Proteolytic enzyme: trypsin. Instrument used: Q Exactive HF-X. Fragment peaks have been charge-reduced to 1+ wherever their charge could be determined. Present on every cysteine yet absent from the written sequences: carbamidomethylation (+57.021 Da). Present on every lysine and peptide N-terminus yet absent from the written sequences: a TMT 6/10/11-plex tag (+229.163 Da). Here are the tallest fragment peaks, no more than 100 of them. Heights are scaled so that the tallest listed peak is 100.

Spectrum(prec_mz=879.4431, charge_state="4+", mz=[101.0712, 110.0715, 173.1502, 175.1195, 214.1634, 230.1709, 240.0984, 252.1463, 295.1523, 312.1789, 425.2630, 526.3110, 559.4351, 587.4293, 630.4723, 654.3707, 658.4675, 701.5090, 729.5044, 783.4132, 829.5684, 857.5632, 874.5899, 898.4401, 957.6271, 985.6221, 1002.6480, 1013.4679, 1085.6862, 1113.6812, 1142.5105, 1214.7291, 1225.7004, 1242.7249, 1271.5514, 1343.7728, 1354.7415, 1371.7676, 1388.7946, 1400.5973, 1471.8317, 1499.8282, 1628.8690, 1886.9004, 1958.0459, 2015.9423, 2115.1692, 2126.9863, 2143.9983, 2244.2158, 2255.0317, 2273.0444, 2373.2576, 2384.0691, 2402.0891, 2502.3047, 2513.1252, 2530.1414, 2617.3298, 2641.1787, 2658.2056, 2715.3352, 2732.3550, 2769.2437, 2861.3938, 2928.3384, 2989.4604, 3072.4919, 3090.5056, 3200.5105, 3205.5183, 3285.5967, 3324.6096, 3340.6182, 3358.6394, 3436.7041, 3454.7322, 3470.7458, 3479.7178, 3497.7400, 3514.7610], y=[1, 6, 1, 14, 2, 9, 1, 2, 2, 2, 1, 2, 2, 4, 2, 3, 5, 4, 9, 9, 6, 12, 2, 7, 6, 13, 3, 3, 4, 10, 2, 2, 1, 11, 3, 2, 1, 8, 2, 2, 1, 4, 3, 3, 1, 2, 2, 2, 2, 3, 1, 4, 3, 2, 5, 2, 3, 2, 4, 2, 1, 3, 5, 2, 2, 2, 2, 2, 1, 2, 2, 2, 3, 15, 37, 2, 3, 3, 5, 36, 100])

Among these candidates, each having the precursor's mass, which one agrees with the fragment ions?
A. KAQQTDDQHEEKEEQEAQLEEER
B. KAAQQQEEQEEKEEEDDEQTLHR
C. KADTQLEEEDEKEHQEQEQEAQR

The answer is B, KAAQQQEEQEEKEEEDDEQTLHR.

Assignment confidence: high, 99%
Fragment ions: Q immonium = 101.0712, H immonium = 110.0715, y1 = 175.1195, cleaved tag = 230.1709, y2-17 = 295.1523, y2 = 312.1789, y3 = 425.2630, y4 = 526.3110, a1 = 559.4351, b1 = 587.4293, a2 = 630.4723, y5 = 654.3707, b2 = 658.4675, a3 = 701.5090, b3 = 729.5044, y6 = 783.4132, a4 = 829.5684, b4 = 857.5632, y7 = 898.4401, a5 = 957.6271, b5 = 985.6221, y8 = 1013.4679, a6 = 1085.6862, b6 = 1113.6812, y9 = 1142.5105, a7 = 1214.7291, b7-17 = 1225.7004, b7 = 1242.7249, y10 = 1271.5514, a8 = 1343.7728, b8-17 = 1354.7415, b8 = 1371.7676, y11 = 1400.5973, a9 = 1471.8317, b9 = 1499.8282, b10 = 1628.8690, y13 = 1886.9004, y14 = 2015.9423, b12 = 2115.1692, y15-17 = 2126.9863, y15 = 2143.9983, b13 = 2244.2158, y16-18 = 2255.0317, y16 = 2273.0444, b14 = 2373.2576, y17-18 = 2384.0691, y17 = 2402.0891, b15 = 2502.3047, y18-17 = 2513.1252, y18 = 2530.1414, b16 = 2617.3298, y19-17 = 2641.1787, y19 = 2658.2056, b17-17 = 2715.3352, b17 = 2732.3550, y20-17 = 2769.2437, b18 = 2861.3938, y22 = 2928.3384, b19 = 2989.4604, b20-18 = 3072.4919, b20 = 3090.5056, prec = 3514.7610